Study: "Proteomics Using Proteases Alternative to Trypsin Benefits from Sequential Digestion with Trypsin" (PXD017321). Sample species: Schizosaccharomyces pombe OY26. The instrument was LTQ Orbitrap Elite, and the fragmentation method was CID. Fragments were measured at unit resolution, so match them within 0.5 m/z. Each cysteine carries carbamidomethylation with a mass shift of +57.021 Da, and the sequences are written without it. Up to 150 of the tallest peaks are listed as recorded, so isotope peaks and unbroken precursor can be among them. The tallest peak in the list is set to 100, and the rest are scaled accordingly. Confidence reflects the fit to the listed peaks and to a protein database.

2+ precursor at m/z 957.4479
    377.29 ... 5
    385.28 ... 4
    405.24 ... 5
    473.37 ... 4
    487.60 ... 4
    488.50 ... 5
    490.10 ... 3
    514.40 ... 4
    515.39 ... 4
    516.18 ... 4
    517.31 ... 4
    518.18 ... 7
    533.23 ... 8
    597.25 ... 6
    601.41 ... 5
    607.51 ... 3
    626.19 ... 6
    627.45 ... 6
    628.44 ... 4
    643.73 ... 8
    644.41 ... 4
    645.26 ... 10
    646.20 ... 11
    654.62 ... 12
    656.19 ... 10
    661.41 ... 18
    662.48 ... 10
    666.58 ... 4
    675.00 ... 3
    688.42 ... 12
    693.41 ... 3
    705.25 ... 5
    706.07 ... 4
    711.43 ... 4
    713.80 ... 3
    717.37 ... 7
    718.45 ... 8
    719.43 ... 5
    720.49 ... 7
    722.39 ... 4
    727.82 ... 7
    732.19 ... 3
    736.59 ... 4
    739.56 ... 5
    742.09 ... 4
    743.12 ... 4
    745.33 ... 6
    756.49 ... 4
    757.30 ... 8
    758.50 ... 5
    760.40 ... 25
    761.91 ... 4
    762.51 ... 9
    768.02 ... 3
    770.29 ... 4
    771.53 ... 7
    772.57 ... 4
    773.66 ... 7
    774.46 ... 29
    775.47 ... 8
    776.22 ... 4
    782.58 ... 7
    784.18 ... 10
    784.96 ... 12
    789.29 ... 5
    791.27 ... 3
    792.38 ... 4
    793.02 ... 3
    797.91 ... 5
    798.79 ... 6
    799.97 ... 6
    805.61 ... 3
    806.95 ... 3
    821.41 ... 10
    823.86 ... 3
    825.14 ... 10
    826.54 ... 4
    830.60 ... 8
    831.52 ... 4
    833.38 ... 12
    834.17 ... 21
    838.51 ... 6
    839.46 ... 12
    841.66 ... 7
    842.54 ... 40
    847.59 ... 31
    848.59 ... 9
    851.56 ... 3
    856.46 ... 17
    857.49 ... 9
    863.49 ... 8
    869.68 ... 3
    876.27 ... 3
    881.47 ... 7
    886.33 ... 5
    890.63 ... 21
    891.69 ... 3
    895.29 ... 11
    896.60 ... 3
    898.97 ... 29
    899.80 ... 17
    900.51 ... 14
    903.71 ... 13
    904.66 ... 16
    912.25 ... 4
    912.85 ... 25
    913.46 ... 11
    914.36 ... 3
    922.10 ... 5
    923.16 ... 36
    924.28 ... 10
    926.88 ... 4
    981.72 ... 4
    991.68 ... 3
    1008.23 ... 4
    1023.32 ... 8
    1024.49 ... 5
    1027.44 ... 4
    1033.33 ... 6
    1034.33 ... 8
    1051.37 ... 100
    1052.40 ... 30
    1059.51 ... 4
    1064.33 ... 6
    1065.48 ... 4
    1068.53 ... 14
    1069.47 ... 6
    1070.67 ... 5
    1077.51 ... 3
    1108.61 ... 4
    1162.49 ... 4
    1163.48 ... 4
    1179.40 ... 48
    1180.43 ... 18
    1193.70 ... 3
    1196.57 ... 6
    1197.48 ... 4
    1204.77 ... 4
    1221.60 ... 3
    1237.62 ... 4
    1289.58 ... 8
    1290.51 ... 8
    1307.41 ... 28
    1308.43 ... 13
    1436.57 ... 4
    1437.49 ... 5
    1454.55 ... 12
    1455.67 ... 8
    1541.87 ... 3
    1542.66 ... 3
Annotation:
  863.49 y8+
  784.96 y13++
  842.54 y14++
  760.40 b6+
  923.16 b7+
  1051.37 b8+
  1179.40 b9+
  1307.41 b10+
  1454.55 b11+
  856.46 b14++
  717.37 y7-H2O+
  743.12 b6-NH3+
  1033.33 b8-H2O+
  1034.33 b8-NH3+
  1162.49 b9-NH3+
  1289.58 b10-H2O+
  1436.57 b11-H2O+
  1437.49 b11-NH3+
  847.59 b14-H2O++
  732.19 a6+
  895.29 a7+
  924.28 b7+ isotope
  1052.40 b8+ isotope
  1180.43 b9+ isotope
  1308.43 b10+ isotope
  1455.67 b11+ isotope
Ranked matches:
1) DDDEERYQKQFSGLIA, very strong, 99%
Modifications: none | Theoretical neutral mass: 1912.8803 Da | Share of listed intensity explained: 37% | Cleavages seen: 9 of 15 | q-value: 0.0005 | Observed mass: 1912.881 Da | Order not shown by the fragments: E4-R6, S12-L14, I15-A16